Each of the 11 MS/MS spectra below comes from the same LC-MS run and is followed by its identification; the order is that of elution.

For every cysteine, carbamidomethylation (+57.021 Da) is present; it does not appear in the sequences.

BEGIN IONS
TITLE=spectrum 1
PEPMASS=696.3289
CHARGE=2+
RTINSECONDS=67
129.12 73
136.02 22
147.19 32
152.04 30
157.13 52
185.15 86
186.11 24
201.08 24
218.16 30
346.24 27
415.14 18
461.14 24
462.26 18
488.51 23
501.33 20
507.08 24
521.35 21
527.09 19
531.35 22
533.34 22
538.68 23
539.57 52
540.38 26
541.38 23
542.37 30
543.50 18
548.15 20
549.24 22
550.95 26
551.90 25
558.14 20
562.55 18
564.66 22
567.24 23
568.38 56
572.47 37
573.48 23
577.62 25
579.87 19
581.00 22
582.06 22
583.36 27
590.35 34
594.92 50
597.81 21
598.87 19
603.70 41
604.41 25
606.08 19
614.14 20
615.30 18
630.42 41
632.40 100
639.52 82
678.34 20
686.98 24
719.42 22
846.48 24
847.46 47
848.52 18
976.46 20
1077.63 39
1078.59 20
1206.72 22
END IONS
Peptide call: KAMSDDEPKQDK, 90%
Molecular formula: C56H94N16O23S | Theoretical neutral mass: 1390.6398 Da | Protein match: Sec-independent protein translocase protein TatA (tatA, P69430) | Species: Escherichia coli
Peak annotations:
147.19	y1
531.35	y9 2+
632.40	y11 2+
533.34	b5
129.12	y1-H2O
501.33	y4-NH3

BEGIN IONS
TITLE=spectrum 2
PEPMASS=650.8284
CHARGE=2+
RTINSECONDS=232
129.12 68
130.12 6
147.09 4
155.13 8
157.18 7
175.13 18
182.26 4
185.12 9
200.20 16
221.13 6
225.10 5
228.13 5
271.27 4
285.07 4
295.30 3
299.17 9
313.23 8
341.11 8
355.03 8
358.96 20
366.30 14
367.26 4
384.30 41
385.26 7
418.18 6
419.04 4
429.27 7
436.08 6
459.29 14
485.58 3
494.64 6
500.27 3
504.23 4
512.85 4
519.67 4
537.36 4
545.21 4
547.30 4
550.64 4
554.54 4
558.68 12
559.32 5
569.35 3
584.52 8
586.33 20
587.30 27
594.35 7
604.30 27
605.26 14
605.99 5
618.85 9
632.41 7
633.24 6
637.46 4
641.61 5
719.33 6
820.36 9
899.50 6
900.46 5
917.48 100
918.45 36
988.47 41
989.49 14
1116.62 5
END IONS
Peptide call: LAKAPTDGEQDR, 99%
Molecular formula: C53H89N17O21 | Theoretical neutral mass: 1299.6419 Da | Protein match: Leucine--tRNA ligase (leuS, Q8XBN8) | Species: Escherichia coli
Peak annotations:
175.13	y1
418.18	y3
547.30	y4
604.30	y5
719.33	y6
820.36	y7
917.48	y8
459.29	y8 2+
988.47	y9
1116.62	y10
558.68	y10 2+
594.35	y11 2+
185.12	b2
313.23	b3
384.30	b4
586.33	y5-H2O
587.30	y5-NH3
899.50	y8-H2O
295.30	b3-H2O
366.30	b4-H2O
385.26	b4 isotope
605.26	y5 isotope
918.45	y8 isotope
989.49	y9 isotope

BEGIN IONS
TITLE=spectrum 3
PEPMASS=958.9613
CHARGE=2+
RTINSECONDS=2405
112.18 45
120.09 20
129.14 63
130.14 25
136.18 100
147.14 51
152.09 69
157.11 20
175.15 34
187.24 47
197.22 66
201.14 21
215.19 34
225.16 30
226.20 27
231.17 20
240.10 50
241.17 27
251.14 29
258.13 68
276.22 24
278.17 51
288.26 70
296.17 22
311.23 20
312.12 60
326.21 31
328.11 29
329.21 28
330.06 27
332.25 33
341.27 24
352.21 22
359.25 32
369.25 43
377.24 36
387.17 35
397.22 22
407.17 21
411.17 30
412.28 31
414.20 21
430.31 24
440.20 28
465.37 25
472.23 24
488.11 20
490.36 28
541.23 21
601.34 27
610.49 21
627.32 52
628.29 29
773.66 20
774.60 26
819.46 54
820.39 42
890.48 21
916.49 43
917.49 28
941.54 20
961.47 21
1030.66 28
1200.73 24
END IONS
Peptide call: ITEQEAQEM[Oxidation]VDHLVMK, 99%
Molecular formula: C80H133N21O29S2 | Theoretical neutral mass: 1915.9019 Da | Protein match: Formate acetyltransferase 1 (pflB, P09373) | Species: Escherichia coli
Peak annotations:
147.14	y1
278.17	y2
377.24	y3
490.36	y4
627.32	y5
215.19	b2
472.23	b4
601.34	b5
129.14	y1-H2O
359.25	y3-H2O
197.22	b2-H2O
326.21	b3-H2O
187.24	a2

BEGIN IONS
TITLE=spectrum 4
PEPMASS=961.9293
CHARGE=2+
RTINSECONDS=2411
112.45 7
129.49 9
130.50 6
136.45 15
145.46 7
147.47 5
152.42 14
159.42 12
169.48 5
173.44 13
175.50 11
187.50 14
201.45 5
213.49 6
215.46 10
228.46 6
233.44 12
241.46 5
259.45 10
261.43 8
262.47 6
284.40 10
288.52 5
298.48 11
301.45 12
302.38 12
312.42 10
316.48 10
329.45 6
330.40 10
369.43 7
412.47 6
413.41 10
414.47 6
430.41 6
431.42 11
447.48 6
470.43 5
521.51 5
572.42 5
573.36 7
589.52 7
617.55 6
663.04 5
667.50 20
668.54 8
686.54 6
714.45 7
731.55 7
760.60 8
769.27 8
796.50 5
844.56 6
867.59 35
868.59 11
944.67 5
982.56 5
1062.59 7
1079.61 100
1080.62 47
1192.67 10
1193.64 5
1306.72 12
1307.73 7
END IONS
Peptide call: TAEEWNIPDAEGYANSR, 99%
Molecular formula: C82H119N23O31 | Theoretical neutral mass: 1921.8442 Da | Protein match: Anaerobic ribonucleoside-triphosphate reductase (nrdD, P28903) | Species: Escherichia coli
Peak annotations:
175.50	y1
447.48	y4
667.50	y6
796.50	y7
867.59	y8
982.56	y9
1079.61	y10
1192.67	y11
1306.72	y12
173.44	b2
302.38	b3
431.42	b4
617.55	b5
731.55	b6
844.56	b7
430.41	y4-NH3
1062.59	y10-NH3
284.40	b3-H2O
413.41	b4-H2O
714.45	b6-NH3
145.46	a2
589.52	a5
136.45	imm Y
159.42	imm W
668.54	y6 isotope
868.59	y8 isotope
1080.62	y10 isotope
1193.64	y11 isotope
1307.73	y12 isotope

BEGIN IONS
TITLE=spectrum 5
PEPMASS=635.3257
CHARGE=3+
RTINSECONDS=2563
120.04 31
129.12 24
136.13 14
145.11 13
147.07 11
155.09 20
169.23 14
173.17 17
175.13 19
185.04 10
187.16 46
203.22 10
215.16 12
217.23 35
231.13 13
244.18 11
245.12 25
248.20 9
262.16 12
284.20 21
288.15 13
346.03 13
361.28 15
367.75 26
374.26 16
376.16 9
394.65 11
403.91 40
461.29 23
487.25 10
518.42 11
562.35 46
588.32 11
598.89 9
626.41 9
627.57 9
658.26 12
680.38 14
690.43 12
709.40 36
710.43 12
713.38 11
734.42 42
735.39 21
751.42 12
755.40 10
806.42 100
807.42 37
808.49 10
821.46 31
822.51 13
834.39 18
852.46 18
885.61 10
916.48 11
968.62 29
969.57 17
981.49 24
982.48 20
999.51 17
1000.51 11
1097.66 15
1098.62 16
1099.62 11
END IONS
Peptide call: DVQSLHATFVPFTAQSR, 99%
Molecular formula: C85H130N24O26 | Theoretical neutral mass: 1902.9588 Da | Protein match: Potassium-transporting ATPase ATP-binding subunit (kdpB, Q8X9F9) | Species: Escherichia coli
Peak annotations:
175.13	y1
262.16	y2
461.29	y4
231.13	y4 2+
562.35	y5
709.40	y6
806.42	y7
403.91	y7 2+
215.16	b2
680.38	b6
751.42	b7
852.46	b8
999.51	b9
1098.62	b10
244.18	y2-H2O
245.12	y2-NH3
734.42	b7-NH3
981.49	b9-H2O
713.38	b13-H2O 2+
187.16	a2
120.04	imm F
710.43	y6 isotope
735.39	b7-NH3 isotope
807.42	y7 isotope
1000.51	b9 isotope
1099.62	b10 isotope

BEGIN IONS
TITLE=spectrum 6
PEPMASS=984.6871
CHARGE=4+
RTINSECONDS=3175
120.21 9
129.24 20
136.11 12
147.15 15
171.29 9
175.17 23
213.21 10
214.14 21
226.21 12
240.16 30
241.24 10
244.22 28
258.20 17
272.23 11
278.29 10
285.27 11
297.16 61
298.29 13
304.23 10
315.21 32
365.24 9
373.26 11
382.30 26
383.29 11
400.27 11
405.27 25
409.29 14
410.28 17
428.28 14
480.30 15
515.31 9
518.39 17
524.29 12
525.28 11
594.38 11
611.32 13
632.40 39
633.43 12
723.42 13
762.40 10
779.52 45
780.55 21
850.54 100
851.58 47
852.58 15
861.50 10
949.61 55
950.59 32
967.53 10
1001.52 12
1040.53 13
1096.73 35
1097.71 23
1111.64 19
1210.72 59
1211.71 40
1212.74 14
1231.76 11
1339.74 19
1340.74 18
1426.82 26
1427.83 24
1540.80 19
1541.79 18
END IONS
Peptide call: GDVNEETFNEAYMMHTTTSPHYGIVASTETAAAMMK, 90%
Molecular formula: C167H255N43O59S4 | Theoretical neutral mass: 3934.7158 Da | Protein match: Inducible lysine decarboxylase (cadA, P0A9H4) | Species: Escherichia coli
Peak annotations:
147.15	y1
278.29	y2
409.29	y3
480.30	y4
723.42	y7
1040.53	y10
1111.64	y11
1210.72	y12
272.23	b3
515.31	b5
244.22	a3
120.21	imm F
136.11	imm Y
1211.71	y12 isotope

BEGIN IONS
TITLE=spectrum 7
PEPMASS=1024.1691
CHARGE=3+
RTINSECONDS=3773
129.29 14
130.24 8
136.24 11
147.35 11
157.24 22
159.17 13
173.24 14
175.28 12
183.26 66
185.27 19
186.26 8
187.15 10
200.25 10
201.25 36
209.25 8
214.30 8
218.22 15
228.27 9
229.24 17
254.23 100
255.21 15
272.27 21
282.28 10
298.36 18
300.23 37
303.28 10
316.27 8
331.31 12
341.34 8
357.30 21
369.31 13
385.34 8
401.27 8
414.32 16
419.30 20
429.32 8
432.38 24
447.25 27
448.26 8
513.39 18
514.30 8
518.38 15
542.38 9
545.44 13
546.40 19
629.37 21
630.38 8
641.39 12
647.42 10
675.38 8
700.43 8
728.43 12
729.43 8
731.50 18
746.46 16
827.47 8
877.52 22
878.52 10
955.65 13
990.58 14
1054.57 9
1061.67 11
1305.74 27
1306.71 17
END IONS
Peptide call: VTAIPSDFVTVASTESCPFAIMANEEKR, 90%
Molecular formula: C133H212N34O45S2 | Theoretical neutral mass: 3069.4787 Da | Protein match: GMP synthase [glutamine-hydrolyzing] (guaA, P64295) | Species: Escherichia coli
Peak annotations:
175.28	y1
303.28	y2
432.38	y3
675.38	y5
746.46	y6
877.52	y7
990.58	y8
1061.67	y9
1305.74	y11
201.25	b2
272.27	b3
385.34	b4
157.24	y1-H2O
414.32	y3-H2O
728.43	y6-H2O
183.26	b2-H2O
254.23	b3-H2O
173.24	a2
357.30	a4
878.52	y7 isotope
1306.71	y11 isotope

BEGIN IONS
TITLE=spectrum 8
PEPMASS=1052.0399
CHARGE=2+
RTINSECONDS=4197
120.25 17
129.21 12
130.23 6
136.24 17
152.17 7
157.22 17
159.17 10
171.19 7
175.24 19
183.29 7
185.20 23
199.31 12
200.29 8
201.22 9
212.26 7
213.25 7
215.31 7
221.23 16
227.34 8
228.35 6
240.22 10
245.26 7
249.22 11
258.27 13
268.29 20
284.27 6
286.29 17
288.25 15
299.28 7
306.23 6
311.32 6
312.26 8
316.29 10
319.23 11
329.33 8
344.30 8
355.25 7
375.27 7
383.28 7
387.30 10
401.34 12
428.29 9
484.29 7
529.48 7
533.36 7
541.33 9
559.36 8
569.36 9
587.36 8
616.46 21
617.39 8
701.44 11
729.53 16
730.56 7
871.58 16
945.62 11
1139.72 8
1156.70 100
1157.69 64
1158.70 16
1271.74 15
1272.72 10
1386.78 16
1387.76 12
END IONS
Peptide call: ALTFGNLDDPNSEISQLLR, 99%
Molecular formula: C91H147N25O32 | Theoretical neutral mass: 2102.0644 Da | Protein match: Protein NrfC (nrfC, P0AAK8) | Species: Escherichia coli
Peak annotations:
175.24	y1
288.25	y2
401.34	y3
529.48	y4
616.46	y5
729.53	y6
945.62	y8
1156.70	y10
1271.74	y11
1386.78	y12
185.20	b2
286.29	b3
383.28	y3-H2O
1139.72	y10-NH3
268.29	b3-H2O
587.36	b6-NH3
258.27	a3
157.22	a2 or y1-H2O
120.25	imm F
617.39	y5 isotope
730.56	y6 isotope
1157.69	y10 isotope
1272.72	y11 isotope
1387.76	y12 isotope

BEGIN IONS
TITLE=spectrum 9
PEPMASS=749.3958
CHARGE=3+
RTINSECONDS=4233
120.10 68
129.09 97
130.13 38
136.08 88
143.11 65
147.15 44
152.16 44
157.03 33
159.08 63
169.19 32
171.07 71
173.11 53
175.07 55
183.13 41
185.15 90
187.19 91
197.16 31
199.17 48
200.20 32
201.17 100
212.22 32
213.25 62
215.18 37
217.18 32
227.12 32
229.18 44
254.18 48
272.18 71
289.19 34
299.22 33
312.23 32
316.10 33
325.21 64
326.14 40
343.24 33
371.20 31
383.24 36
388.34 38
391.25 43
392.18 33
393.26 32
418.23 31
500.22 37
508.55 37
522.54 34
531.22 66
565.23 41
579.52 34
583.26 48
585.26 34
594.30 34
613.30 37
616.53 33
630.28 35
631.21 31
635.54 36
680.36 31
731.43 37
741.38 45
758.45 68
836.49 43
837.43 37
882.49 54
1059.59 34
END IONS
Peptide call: AVTAPTATEIMTTSIQVLENR, 99%
Molecular formula: C95H164N26O34S | Theoretical neutral mass: 2245.1624 Da | Protein match: NTE family protein RssA (rssA, P0AFR0) | Species: Escherichia coli
Peak annotations:
175.07	y1
289.19	y2
418.23	y3
531.22	y4
630.28	y5
758.45	y6
1059.59	y9
171.07	b2
272.18	b3
343.24	b4
143.11	a2
594.30	b12 2+ or b7-H2O

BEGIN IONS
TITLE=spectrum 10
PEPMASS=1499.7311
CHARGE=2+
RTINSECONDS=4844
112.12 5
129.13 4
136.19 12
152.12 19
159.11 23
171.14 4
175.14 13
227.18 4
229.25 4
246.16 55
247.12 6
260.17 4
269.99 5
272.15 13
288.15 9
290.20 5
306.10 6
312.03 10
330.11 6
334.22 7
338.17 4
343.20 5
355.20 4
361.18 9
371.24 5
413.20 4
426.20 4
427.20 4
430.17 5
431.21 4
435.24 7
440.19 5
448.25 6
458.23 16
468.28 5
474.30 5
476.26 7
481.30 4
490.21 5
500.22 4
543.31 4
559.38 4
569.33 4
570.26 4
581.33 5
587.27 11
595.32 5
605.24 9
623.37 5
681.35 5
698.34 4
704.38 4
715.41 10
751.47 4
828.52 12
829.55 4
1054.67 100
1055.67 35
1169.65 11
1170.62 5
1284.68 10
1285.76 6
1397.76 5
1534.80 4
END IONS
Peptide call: STTWFVGADWLAEHIDDPEIQIIDAR, 99%
Molecular formula: C136H200N34O43 | Theoretical neutral mass: 2997.4509 Da | Protein match: 3-mercaptopyruvate sulfurtransferase (sseA, P58388) | Species: Escherichia coli
Peak annotations:
175.14	y1
246.16	y2
361.18	y3
474.30	y4
587.27	y5
715.41	y6
828.52	y7
1054.67	y9
1169.65	y10
1284.68	y11
1397.76	y12
1534.80	y13
290.20	b3
476.26	b4
623.37	b5
229.25	y2-NH3
343.20	y3-H2O
569.33	y5-H2O
698.34	y6-NH3
171.14	b2-H2O
272.15	b3-H2O
458.23	b4-H2O
605.24	b5-H2O
704.38	b6-H2O
448.25	a4
595.32	a5
751.47	a7
159.11	imm W
829.55	y7 isotope
1055.67	y9 isotope
1170.62	y10 isotope
1285.76	y11 isotope

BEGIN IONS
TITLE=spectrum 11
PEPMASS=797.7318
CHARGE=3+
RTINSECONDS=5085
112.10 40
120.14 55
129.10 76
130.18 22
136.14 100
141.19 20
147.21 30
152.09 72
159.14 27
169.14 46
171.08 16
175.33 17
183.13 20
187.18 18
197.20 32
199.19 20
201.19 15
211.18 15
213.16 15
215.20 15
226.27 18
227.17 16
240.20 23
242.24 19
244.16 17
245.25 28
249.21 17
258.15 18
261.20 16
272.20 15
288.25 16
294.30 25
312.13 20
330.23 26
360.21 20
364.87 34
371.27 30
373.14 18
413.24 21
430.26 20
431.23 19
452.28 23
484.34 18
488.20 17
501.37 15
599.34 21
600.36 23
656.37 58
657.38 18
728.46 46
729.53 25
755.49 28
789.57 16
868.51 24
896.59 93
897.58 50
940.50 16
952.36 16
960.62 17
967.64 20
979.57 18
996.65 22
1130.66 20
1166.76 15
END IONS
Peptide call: ENFDEWMIPVYAPAPFIPVR, 90%
Molecular formula: C115H163N25O29S | Theoretical neutral mass: 2390.1769 Da | Protein match: Succinylornithine transaminase (astC, Q8X598) | Species: Escherichia coli
Peak annotations:
175.33	y1
371.27	y3
484.34	y4
728.46	y6
364.87	y6 2+
896.59	y8
967.64	y9
1130.66	y10
244.16	b2
952.36	b7
373.14	b3-H2O
488.20	b4-H2O
120.14	imm F
136.14	imm Y
159.14	imm W
729.53	y6 isotope
897.58	y8 isotope

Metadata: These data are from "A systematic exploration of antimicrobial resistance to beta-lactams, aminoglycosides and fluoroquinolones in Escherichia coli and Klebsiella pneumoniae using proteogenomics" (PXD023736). The sample was sourced from Escherichia coli. Sample details: material: cell pellet; medium: Mueller-Hinton II broth; time: overnight culture. Proteins were proteolysed with trypsin. Run on Orbitrap Fusion Lumos, fragmented with HCD. The fragment scans are low resolution (about ±0.5 m/z).